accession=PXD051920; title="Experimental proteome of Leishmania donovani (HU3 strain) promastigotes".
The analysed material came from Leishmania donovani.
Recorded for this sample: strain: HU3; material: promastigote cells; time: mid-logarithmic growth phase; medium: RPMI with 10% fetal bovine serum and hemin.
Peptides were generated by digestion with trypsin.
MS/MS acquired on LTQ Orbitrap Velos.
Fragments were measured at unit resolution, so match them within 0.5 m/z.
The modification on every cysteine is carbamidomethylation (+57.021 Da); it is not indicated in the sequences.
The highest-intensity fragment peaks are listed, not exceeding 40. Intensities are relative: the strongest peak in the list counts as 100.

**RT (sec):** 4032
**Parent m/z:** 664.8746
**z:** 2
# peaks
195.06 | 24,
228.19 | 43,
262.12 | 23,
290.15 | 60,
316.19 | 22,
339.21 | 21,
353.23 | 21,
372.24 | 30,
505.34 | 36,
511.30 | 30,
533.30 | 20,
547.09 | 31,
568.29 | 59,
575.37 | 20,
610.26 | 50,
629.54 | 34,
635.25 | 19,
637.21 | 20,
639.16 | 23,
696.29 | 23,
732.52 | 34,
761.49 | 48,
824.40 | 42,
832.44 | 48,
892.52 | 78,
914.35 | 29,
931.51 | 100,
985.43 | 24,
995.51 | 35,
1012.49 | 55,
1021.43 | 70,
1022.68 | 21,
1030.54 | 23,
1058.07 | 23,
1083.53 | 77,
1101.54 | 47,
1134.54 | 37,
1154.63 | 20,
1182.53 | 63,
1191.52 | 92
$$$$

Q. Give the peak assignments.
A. {"y9": 931.51, "b6": 568.29, "y7": 761.49, "y8": 832.44, "y11": 1101.54, "b2": 228.19, "y9-NH3": 914.35, "y2": 262.12, "y10": 1030.54, "b12": 1154.63}

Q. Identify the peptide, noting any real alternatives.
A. VQAVVALNNTGSR (very strong, 99%)

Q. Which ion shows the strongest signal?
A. At m/z 931.51 the ion is y9, which denotes the last 9 residues (VALNNTGSR), charge 1+.

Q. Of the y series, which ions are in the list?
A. y2, y7, y8, y9, y10 and y11.

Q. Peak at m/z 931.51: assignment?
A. It is y9 at m/z 931.51: the last 9 residues (VALNNTGSR), charge 1+.